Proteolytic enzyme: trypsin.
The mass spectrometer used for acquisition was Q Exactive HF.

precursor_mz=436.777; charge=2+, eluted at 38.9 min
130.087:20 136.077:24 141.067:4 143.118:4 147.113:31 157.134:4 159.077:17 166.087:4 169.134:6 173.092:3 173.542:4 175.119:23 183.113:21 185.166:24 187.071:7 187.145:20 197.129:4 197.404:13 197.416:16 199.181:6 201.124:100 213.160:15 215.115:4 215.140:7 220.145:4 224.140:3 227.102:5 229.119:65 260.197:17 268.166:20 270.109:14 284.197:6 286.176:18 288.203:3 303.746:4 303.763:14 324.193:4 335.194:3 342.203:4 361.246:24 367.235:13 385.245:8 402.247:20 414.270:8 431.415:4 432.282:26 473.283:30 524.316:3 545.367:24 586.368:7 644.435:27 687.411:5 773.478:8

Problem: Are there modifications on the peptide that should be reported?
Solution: No, there is none to report.

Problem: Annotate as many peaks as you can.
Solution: 130.087 is y1-NH3+, 147.113 is y1+, 173.092 is internal AT, 185.166 is internal VI-CO, 187.145 is internal TL-CO, 197.129 is internal TL-H2O, 201.124 is a2+, 213.160 is internal VI, 215.140 is internal TL, 229.119 is b2+, 260.197 is y2+, 268.166 is internal IAT-H2O, 284.197 is internal VIA, 286.176 is internal IAT, 324.193 is internal EVI-H2O, 342.203 is internal EVI, 361.246 is y3+, 385.245 is internal VIAT, 414.270 is y4-H2O+, 432.282 is y4+, 545.367 is y5+, 644.435 is y6+, 773.478 is y7+

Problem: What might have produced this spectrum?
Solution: VEVIATLK (confident, 99%)